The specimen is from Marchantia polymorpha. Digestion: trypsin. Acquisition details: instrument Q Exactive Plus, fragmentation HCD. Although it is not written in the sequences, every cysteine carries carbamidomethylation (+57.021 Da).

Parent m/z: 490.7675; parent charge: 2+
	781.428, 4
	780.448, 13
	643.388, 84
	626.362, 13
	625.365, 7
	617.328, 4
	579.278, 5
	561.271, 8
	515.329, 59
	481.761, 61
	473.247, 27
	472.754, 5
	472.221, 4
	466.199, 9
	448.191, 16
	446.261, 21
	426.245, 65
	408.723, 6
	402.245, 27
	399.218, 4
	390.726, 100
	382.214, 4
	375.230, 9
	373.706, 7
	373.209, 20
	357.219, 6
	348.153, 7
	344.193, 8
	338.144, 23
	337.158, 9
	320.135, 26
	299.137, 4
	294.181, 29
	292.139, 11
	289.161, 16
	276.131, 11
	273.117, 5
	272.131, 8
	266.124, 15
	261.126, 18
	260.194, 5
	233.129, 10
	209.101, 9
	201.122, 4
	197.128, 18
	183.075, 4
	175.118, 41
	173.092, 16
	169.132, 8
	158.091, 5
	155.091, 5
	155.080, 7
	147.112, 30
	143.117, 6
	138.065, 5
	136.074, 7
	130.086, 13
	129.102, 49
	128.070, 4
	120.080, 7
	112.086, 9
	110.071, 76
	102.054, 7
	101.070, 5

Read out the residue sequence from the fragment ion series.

The precursor's neutral mass is 979.520 Da, given m/z 490.7675 and charge 2+.

y ions read from the C-terminal end; the starting point is water plus a proton (19.018):
y1 175.118: +156.100 = R
y2 289.161: +114.043 = N
y3 402.245: +113.084 = L/I
y4 515.329: +113.084 = L/I
y5 643.388: +128.059 = Q
y6 780.448: +137.060 = H
Intact peptide (MH+) less the final y ion: 200.08 = maybe A + E; order not shown

The b series is read from the N-terminus and starts from a proton (1.007):
b 338.144: +337.137 = residues left unassigned
b 466.199: +128.055 = Q

The steps fix [gap 200.08]HQLLNR, where a mass stands for residues that they leave open. Mass does not tell L from I, so L stands for either.

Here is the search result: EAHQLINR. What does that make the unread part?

200.08 Da is EA, whose residues add up to 200.080.
Its calculated mass is 979.520 Da, and the precursor gives 979.520.

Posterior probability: 99%
Marked peaks: {"390.726": "y6++", "643.388": "y5", "110.071": "imm H", "426.245": "y7++", "481.761": "p-H2O++", "515.329": "y4", "175.118": "y1", "402.245": "y3", "320.135": "b3-H2O", "338.144": "b3", "173.092": "a2", "289.161": "y2", "448.191": "b4-H2O", "266.124": "internal-HQ", "626.362": "y5-NH3", "780.448": "y6", "209.101": "internal-AH", "112.086": "imm R-NH3", "466.199": "b4", "272.131": "y2-NH3", "561.271": "b5-H2O", "102.054": "a1", "101.070": "imm Q", "158.091": "y1-NH3", "382.214": "y6-NH3++", "183.075": "b2-H2O"}